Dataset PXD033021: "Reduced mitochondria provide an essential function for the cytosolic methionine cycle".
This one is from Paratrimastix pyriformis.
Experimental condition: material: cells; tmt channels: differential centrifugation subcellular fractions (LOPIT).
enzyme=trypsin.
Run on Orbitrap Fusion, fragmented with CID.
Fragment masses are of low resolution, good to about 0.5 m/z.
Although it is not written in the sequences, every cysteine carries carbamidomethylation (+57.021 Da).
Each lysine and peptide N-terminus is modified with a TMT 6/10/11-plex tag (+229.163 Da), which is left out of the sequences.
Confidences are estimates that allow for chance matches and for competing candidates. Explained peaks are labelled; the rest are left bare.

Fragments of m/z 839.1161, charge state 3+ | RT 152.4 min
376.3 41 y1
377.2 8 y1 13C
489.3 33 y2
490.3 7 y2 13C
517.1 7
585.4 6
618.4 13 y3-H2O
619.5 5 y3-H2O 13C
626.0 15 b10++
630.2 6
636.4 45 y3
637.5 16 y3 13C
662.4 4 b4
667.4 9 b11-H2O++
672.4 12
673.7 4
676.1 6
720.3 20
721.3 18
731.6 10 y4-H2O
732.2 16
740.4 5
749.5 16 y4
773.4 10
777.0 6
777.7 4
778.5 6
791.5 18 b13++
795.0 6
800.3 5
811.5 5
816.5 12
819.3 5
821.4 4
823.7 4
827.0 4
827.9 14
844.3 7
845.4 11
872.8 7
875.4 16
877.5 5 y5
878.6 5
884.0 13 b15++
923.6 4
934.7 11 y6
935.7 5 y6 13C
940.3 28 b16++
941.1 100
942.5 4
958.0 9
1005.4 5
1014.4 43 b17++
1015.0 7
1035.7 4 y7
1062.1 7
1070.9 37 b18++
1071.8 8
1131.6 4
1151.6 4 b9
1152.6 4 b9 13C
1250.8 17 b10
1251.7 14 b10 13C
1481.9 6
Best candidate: GFLDDTDSAVTETGQLFLK
Conf.: 0.99
Error: +0.2 ppm
Matched intensity: 52%
Backbone bonds with an ion: 10 of 18
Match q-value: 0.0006
Neutral mass: 2514.326 Da